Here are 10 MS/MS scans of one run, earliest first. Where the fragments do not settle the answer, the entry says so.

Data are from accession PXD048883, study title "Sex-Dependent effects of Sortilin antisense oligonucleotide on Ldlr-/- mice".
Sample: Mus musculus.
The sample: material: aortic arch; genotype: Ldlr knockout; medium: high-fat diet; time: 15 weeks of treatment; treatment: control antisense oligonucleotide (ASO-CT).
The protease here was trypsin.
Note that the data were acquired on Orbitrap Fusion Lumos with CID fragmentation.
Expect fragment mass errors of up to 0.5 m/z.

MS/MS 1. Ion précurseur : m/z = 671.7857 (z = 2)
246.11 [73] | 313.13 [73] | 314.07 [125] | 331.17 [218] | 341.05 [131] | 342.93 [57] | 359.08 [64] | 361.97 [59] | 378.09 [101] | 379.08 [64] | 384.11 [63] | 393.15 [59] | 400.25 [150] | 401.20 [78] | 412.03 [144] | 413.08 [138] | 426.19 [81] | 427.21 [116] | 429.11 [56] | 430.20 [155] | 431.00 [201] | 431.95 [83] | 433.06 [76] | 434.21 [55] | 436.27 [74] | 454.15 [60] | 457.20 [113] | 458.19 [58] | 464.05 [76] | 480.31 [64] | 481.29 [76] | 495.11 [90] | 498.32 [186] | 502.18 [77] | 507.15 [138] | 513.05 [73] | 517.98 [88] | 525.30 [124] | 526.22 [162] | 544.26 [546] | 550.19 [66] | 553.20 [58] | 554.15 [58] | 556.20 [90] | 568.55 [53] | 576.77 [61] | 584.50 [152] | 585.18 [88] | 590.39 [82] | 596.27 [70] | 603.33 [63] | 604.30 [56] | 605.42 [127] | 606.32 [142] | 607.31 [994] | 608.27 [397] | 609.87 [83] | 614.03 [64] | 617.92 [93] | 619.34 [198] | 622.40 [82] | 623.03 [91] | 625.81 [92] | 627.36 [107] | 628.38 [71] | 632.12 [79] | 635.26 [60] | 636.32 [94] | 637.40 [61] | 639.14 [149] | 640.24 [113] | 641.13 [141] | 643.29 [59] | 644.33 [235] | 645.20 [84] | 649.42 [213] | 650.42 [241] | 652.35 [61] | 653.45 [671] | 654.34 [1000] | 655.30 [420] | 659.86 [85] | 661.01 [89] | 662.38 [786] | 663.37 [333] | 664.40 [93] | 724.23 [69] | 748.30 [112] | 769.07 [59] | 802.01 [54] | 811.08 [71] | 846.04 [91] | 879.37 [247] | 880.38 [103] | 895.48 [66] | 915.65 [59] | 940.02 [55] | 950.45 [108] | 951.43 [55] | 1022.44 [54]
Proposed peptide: SSM[+15.9949]AAMESEEVR (75%); SSMAAM[+15.9949]ESEEVR (15%)
The peaks do not settle the modification site.
Peak annotations, taking the likeliest candidate: 619.34 [y5] | 748.30 [y6] | 879.37 [y7] | 950.45 [y8] | 393.15 [b4] | 464.05 [b5] | 724.23 [b7] | 436.27 [a5] | 662.38 [precursor-H2O++] | 880.38 [y7 M+1] | 951.43 [y8 M+1]

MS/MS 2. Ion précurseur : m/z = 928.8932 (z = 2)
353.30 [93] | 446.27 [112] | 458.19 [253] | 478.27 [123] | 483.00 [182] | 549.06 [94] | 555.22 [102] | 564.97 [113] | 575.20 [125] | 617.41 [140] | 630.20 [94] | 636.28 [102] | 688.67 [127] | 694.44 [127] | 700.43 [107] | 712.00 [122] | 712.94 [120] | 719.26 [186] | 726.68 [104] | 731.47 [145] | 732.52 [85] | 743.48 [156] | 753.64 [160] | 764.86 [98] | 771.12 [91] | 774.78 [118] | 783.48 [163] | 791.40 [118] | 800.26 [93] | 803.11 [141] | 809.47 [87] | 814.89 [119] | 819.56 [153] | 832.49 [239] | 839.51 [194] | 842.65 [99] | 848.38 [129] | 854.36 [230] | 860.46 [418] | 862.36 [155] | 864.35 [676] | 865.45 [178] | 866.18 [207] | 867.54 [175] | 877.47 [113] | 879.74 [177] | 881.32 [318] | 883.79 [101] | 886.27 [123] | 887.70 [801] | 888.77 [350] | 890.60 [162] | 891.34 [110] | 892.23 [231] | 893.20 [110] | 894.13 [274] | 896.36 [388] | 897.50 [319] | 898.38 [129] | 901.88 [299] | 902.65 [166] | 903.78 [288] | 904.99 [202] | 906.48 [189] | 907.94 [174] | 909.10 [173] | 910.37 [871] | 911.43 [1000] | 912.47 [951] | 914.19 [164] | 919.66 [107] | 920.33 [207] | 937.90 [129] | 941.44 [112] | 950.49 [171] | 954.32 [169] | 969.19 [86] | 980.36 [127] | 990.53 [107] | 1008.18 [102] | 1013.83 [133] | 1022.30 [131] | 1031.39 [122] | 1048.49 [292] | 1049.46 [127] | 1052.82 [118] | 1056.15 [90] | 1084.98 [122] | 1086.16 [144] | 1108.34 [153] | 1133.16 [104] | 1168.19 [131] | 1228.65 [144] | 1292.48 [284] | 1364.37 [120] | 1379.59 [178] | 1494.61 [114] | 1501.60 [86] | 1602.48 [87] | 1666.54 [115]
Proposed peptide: SGSMDSPM[+15.9949]STENNSQLR (90%)
Peak annotations: 617.41 [y5] | 731.47 [y6] | 860.46 [y7] | 1048.49 [y9] | 1292.48 [y11] | 1379.59 [y12] | 1494.61 [y13] | 478.27 [b5] | 809.47 [b8] | 896.36 [b9] | 1108.34 [b11-H2O] | 732.52 [y6 M+1] | 1049.46 [y9 M+1]

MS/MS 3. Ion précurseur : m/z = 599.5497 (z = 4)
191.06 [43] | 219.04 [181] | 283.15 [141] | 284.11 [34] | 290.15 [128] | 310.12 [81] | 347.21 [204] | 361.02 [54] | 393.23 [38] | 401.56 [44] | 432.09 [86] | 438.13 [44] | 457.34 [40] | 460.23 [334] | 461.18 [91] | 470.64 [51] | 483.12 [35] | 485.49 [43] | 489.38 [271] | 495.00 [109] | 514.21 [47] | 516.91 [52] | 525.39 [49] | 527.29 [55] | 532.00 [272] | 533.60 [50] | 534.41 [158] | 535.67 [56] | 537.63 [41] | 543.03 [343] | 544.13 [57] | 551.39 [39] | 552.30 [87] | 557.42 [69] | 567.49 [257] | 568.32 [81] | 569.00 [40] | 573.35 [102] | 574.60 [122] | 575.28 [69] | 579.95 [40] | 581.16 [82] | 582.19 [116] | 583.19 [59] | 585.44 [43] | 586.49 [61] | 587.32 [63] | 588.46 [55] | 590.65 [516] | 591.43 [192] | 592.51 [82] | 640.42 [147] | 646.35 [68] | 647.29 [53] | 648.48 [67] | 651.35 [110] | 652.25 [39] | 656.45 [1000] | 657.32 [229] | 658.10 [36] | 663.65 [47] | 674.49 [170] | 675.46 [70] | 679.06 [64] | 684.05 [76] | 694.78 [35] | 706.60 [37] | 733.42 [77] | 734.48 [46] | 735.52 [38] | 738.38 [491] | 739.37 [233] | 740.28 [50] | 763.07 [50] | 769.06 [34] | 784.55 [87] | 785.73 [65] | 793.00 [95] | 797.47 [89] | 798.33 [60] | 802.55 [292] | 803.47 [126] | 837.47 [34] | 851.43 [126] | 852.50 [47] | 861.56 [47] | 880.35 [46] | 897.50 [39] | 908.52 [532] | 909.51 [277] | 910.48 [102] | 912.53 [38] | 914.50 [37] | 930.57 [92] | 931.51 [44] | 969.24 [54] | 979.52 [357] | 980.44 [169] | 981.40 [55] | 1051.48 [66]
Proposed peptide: DKEDDGGHSLEQPGQQTLISLK (99%)
Peak annotations: 347.21 [y3] | 460.23 [y4] | 573.35 [y5] | 674.49 [y6] | 802.55 [y7] | 930.57 [y8] | 543.03 [y10++] | 656.45 [b12++] | 489.38 [b14+++] | 797.47 [b15++] | 784.55 [y7-H2O] | 461.18 [y4 M+1] | 675.46 [y6 M+1] | 803.47 [y7 M+1] | 931.51 [y8 M+1]

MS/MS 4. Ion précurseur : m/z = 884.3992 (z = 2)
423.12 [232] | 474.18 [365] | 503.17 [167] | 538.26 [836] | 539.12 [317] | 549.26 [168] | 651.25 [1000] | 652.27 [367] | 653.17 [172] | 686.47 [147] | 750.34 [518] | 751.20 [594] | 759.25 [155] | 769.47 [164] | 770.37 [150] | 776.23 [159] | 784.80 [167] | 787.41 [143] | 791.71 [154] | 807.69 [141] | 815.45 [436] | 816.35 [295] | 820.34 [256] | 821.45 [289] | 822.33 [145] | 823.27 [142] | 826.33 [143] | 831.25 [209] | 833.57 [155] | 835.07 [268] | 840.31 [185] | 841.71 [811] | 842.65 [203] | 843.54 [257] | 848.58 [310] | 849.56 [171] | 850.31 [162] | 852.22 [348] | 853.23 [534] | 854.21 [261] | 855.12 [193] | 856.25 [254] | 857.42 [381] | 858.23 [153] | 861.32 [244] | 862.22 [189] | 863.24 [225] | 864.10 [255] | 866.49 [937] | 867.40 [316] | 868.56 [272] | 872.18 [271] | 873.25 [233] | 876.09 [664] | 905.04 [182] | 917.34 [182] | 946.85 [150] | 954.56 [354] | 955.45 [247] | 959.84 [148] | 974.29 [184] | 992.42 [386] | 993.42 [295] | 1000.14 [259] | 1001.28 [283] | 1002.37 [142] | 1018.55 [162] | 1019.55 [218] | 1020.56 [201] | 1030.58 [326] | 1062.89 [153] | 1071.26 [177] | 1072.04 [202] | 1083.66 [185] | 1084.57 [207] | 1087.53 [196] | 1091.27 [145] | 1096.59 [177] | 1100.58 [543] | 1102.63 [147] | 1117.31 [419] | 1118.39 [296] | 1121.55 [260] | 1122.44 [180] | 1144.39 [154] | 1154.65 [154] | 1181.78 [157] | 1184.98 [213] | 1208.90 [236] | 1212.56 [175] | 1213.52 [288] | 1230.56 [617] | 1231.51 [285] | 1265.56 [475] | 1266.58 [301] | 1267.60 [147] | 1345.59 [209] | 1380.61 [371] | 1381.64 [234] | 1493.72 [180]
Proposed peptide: C[+57.0215]NLDGSELEVIDTM[+15.9949]R (99%)
Peak annotations: 423.12 [y3] | 538.26 [y4] | 651.25 [y5] | 750.34 [y6] | 992.42 [y8] | 1121.55 [y9] | 1265.56 [y11] | 1380.61 [y12] | 1493.72 [y13] | 503.17 [b4] | 776.23 [b7] | 1117.31 [b10] | 1230.56 [b11] | 1345.59 [b12] | 759.25 [b7-NH3] | 1212.56 [b11-H2O] | 1213.52 [b11-NH3] | 539.12 [y4 M+1] | 652.27 [y5 M+1] | 993.42 [y8 M+1] | 1118.39 [b10 M+1] | 1122.44 [y9 M+1] | 1231.51 [b11 M+1] | 1266.58 [y11 M+1] | 1381.64 [y12 M+1]

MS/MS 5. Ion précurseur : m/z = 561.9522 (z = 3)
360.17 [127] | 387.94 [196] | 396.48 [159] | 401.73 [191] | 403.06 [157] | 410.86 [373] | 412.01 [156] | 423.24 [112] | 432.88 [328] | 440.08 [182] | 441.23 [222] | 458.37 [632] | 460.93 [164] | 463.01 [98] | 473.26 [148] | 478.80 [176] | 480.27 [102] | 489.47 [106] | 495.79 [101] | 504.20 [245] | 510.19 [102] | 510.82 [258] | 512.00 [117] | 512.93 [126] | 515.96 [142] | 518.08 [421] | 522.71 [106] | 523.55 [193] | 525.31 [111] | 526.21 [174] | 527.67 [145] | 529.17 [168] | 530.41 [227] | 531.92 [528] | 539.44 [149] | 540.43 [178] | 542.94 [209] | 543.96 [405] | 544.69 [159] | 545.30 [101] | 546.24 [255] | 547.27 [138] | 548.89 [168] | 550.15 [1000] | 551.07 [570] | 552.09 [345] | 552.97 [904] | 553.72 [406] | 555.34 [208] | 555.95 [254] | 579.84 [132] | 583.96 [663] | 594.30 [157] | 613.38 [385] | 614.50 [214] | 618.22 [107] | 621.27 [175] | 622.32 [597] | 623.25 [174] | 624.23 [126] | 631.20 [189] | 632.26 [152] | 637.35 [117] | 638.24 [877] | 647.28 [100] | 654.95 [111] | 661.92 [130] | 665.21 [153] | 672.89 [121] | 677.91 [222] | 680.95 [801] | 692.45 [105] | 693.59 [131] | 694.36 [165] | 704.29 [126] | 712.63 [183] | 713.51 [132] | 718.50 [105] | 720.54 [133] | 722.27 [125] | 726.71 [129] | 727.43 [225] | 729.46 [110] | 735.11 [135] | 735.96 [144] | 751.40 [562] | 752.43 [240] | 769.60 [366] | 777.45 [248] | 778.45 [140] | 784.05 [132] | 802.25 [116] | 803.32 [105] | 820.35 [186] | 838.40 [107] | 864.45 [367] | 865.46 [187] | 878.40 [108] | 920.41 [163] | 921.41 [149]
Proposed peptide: VNM[+15.9949]FNPTLEAQYIK (99%)
Peak annotations: 423.24 [y3] | 622.32 [y5] | 751.40 [y6] | 864.45 [y7] | 432.88 [y7++] | 735.96 [y12++] | 820.35 [b7] | 410.86 [b7++] | 769.60 [b13++] | 458.37 [b8-H2O++] | 531.92 [y9++ or b9++] | 623.25 [y5 M+1] | 752.43 [y6 M+1] | 865.46 [y7 M+1]

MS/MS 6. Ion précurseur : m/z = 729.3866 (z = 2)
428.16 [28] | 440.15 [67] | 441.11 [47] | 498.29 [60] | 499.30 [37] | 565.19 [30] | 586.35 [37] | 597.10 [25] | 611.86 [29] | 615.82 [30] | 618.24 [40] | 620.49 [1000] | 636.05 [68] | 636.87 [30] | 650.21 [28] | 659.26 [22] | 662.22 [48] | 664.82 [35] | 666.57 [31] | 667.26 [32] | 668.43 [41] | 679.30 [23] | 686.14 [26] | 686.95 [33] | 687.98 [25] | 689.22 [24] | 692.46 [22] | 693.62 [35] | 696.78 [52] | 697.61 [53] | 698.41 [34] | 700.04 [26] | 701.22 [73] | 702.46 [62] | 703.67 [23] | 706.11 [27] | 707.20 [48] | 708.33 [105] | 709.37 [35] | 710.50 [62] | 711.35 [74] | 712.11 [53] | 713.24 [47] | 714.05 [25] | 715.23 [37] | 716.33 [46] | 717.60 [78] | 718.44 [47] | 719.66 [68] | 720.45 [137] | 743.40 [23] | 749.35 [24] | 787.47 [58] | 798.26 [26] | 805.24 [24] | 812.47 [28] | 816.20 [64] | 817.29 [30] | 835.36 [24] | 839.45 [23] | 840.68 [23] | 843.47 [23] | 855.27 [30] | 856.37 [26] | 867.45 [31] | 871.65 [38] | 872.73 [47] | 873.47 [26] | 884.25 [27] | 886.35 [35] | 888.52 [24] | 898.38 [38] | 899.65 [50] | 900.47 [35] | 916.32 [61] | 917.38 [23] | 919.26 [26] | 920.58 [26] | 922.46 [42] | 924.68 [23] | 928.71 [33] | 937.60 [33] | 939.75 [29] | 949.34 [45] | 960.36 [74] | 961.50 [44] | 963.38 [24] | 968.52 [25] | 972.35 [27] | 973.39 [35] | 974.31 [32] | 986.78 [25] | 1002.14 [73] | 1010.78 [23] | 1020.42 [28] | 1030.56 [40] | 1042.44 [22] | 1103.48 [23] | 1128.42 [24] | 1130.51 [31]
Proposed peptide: AFPGTEEEVPILR (90%)
Peak annotations: 498.29 [y4] | 620.49 [y11++] | 960.36 [b9] | 708.33 [y6-H2O] | 720.45 [precursor-H2O++] | 961.50 [b9 M+1]

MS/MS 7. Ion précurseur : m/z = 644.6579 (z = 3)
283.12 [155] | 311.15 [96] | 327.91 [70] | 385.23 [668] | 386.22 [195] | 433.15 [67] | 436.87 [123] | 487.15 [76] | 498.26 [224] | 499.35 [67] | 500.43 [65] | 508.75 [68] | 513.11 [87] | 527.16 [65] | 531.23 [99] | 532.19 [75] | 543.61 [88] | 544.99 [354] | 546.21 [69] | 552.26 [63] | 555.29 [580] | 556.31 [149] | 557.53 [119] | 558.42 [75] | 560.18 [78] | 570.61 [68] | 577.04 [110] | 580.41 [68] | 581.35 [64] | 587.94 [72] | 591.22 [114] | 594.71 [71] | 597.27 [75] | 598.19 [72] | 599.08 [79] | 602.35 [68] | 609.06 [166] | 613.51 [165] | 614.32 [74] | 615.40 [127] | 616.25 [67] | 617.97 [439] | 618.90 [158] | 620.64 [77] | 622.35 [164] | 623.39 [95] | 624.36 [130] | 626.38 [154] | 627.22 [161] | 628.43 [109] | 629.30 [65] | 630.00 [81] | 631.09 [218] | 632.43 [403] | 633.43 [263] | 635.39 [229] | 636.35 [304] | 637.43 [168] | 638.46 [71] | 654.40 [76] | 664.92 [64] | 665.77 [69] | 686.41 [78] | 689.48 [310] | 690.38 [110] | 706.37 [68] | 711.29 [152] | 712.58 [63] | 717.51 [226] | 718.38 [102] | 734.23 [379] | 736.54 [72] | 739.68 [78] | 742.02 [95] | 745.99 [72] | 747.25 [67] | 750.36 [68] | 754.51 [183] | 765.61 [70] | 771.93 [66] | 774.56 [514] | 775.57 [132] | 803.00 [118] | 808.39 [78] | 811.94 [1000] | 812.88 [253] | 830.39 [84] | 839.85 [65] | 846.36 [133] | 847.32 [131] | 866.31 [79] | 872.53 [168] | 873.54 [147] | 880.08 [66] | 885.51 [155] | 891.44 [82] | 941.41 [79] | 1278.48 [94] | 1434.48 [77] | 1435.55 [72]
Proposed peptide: STQDLSDVSTDEVGIPLR (99%)
Peak annotations: 385.23 [y3] | 498.26 [y4] | 555.29 [y5] | 654.40 [y6] | 543.61 [y10++] | 808.39 [y15++] | 872.53 [y16++] | 747.25 [b7] | 846.36 [b8] | 1278.48 [b12] | 689.48 [b13++] | 1434.48 [b14] | 774.56 [b15++] | 636.35 [y6-H2O] | 742.02 [y14-H2O++] | 527.16 [b5-H2O] | 508.75 [b10-H2O++] | 386.22 [y3 M+1] | 499.35 [y4 M+1] | 556.31 [y5 M+1] | 637.43 [y6-H2O M+1] | 1435.55 [b14 M+1]

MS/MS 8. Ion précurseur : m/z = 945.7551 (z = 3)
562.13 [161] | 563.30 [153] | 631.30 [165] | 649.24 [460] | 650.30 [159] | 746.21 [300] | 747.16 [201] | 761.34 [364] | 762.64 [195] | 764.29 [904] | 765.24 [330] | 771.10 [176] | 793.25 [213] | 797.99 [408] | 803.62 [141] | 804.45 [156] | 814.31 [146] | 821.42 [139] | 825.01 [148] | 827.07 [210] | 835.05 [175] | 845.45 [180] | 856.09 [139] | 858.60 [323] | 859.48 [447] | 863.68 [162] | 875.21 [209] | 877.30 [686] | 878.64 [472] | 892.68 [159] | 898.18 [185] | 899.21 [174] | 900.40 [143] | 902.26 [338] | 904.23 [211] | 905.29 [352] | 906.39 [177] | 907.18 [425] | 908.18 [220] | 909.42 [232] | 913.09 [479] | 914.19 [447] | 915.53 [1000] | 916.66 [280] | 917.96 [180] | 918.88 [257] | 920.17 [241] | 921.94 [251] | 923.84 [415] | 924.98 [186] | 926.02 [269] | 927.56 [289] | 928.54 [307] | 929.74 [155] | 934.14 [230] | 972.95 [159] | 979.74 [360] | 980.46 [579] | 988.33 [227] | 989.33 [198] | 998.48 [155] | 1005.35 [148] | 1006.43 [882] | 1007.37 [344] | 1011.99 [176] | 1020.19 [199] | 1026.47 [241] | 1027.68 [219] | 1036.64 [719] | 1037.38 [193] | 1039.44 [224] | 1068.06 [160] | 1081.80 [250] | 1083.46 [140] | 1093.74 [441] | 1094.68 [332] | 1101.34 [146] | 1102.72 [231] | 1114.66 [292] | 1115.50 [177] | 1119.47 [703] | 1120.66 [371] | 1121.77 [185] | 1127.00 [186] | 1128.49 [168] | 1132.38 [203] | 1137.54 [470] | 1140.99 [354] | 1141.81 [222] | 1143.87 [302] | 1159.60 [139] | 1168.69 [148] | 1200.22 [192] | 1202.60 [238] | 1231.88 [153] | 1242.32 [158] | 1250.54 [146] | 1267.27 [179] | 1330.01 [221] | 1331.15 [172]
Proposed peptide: GRESDM[+15.9949]PDEVNIDELLELDSEEER (90%)
Peak annotations: 562.13 [y4] | 649.24 [y5] | 764.29 [y6] | 877.30 [y7] | 1006.43 [y8] | 1119.47 [y9] | 902.26 [y15++] | 904.23 [b8] | 1132.38 [b10] | 915.53 [b16++] | 1036.64 [b18++] | 1137.54 [b20++] | 650.30 [y5 M+1] | 765.24 [y6 M+1] | 1007.37 [y8 M+1] | 1120.66 [y9 M+1]

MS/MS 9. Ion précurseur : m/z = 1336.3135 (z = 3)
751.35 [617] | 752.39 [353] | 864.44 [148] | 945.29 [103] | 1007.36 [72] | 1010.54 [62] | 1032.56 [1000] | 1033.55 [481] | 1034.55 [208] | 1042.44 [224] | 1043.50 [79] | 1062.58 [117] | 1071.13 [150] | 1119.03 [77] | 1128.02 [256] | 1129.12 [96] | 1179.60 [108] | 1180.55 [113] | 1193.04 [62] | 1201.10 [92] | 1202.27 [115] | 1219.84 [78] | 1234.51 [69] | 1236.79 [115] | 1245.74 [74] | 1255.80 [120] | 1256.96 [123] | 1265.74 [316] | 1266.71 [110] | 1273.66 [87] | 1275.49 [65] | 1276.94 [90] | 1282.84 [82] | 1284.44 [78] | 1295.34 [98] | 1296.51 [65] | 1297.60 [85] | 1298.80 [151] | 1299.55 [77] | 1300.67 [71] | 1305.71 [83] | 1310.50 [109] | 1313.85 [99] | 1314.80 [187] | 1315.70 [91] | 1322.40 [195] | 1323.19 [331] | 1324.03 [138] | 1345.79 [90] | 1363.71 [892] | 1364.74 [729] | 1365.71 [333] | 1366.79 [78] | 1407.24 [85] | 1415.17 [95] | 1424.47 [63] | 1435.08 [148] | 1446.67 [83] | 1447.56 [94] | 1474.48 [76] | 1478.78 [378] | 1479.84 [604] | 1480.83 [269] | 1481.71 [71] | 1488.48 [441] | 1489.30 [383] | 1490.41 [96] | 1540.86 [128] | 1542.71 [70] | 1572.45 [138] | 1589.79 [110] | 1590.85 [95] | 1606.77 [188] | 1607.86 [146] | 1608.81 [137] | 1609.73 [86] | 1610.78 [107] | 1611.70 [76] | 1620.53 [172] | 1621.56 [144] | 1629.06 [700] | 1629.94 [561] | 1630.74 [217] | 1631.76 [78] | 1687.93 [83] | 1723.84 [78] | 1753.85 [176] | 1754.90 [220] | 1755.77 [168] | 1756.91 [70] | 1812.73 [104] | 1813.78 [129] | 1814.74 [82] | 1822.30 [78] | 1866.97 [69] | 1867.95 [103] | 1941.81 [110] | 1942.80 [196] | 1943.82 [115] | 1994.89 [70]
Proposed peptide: YLNQDYETLRNEC[+57.0215]LEAGALFQDPSFPALPSSLGYK (99%)
Peak annotations: 751.35 [y7] | 864.44 [y8] | 1032.56 [y10] | 1179.60 [y11] | 1363.71 [y13] | 1478.78 [y14] | 1606.77 [y15] | 1753.85 [y16] | 1866.97 [y17] | 1234.51 [y23++] | 1812.73 [b14] | 1941.81 [b15] | 1128.02 [b19++] | 1201.10 [b20++] | 1488.48 [b25++] | 1572.45 [b27++] | 1629.06 [b28++] | 1589.79 [y15-NH3] | 1010.54 [b8-NH3] | 1071.13 [b18++ or y29+++] | 752.39 [y7 M+1] | 1364.74 [y13 M+1] | 1590.85 [y15-NH3 M+1] | 1607.86 [y15 M+1] | 1754.90 [y16 M+1] | 1813.78 [b14 M+1]

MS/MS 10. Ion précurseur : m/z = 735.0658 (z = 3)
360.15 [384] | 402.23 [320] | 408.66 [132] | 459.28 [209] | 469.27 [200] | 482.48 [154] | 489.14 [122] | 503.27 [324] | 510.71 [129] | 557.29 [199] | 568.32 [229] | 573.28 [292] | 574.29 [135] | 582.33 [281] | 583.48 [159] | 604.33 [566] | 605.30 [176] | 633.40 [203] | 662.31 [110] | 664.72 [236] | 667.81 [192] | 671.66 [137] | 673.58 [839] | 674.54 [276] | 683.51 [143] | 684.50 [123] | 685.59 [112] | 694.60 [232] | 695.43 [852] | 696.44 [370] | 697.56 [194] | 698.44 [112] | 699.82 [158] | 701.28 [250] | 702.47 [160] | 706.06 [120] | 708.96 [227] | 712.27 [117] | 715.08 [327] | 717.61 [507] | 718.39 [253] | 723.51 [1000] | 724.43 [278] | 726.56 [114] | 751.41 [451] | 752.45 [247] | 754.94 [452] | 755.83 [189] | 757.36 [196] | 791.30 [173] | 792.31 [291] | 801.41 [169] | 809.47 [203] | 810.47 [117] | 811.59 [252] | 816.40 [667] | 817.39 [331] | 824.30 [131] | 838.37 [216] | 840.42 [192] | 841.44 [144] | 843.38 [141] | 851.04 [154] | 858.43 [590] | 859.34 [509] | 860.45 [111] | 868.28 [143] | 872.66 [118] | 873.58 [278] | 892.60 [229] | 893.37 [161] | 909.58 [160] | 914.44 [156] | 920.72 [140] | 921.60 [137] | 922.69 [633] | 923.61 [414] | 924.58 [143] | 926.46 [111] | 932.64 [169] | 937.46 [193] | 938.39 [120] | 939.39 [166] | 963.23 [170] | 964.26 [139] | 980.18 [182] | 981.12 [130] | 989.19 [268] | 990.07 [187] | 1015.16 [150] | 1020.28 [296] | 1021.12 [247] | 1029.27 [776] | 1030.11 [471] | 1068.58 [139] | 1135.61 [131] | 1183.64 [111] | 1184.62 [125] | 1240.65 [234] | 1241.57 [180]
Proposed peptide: AIWGESLTPPVLTSFTTGGLR (90%)
Peak annotations: 402.23 [y4] | 503.27 [y5] | 604.33 [y6] | 751.41 [y7] | 838.37 [y8] | 939.39 [y9] | 673.58 [y13++] | 557.29 [b5] | 757.36 [b7] | 858.43 [b8] | 683.51 [b13++] | 851.04 [b16++] | 1015.16 [b20++] | 840.42 [b8-H2O] | 937.46 [b9-H2O] | 605.30 [y6 M+1] | 752.45 [y7 M+1] | 938.39 [b9-H2O M+1]